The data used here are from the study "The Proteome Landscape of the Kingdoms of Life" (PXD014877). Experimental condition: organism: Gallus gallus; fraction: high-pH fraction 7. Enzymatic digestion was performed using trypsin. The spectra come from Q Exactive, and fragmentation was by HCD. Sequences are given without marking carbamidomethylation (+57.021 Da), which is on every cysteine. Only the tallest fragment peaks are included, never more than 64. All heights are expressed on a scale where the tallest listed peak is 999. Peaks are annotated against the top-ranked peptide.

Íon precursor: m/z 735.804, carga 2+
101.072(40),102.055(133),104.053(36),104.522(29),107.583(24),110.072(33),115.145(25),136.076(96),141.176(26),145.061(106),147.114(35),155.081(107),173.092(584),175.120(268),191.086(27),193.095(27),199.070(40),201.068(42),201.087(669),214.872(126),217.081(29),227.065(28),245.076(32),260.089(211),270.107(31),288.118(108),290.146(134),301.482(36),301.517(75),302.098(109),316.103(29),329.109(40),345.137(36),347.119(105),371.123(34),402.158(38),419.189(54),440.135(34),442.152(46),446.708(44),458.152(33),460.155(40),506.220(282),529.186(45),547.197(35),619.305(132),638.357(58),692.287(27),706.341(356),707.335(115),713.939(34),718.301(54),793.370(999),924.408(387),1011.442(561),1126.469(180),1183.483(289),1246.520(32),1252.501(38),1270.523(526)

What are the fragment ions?
793.370 (y(7)), 201.087 (b(2)), 173.092 (a(2)), 1011.442 (y(9)), 1270.523 (y(12)), 924.408 (y(8)), 706.341 (y(6)), 1183.483 (y(11)), 506.220 (y(4)), 175.120 (y(1)), 260.089 (internal-SGD), 1126.469 (y(10)), 290.146 (y(2)), 102.055 (immonium E), 619.305 (y(5)), 288.118 (b(3)), 145.061 (internal-SG), 347.119 (internal-SGDS), 419.189 (y(3)), 442.152 (b(5)-H2O), 529.186 (b(6)-H2O), 199.070 (internal-ES-H2O), 1252.501 (y(12)-H2O), 402.158 (y(3)-NH3), 104.053 (immonium M), 345.137 (b(4)), 547.197 (b(6)), 245.076 (internal-ED), 270.107 (b(3)-H2O), 217.081 (internal-ES), 227.065 (internal-ED-H2O)

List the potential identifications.
AESGDSMSSLSEDR, 0.99

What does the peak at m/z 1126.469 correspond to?
The signal at m/z 1126.469 is annotated y(10): the last 10 residues (DSMSSLSEDR), charge 1+.

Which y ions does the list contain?
y1, y2, y3, y4, y5, y6, y7, y8, y9, y10, y11 and y12.

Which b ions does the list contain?
b2, b3, b4 and b6.

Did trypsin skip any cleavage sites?
Missed sites: 0.